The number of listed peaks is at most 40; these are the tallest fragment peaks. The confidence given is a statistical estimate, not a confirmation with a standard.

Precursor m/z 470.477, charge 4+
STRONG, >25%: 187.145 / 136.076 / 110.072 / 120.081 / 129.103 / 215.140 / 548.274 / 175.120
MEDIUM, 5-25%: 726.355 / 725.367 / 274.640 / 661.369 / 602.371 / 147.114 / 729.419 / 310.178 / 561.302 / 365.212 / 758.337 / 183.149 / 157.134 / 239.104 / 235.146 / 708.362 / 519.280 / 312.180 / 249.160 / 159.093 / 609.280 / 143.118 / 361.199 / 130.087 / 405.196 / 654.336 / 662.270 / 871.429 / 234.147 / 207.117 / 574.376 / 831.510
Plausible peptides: {"YVHWDGIHLTDETHR": "strong"}
Molecular formula: C84H119N25O25; Monoisotopic mass: 1877.8809 Da; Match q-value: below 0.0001; Residues whose order the peaks leave open: Y1-G6, I7-H8, L9-E12
Annotated peaks:
H immonium	110.072
Y immonium	136.076
W immonium	159.093
y1	175.120
y3²⁺	207.117
a2	235.146
y2	312.180
y9²⁺	561.302
b6	758.337
y7	871.429

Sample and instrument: The peptides come from proteins digested with trypsin. How were the ions fragmented? By HCD.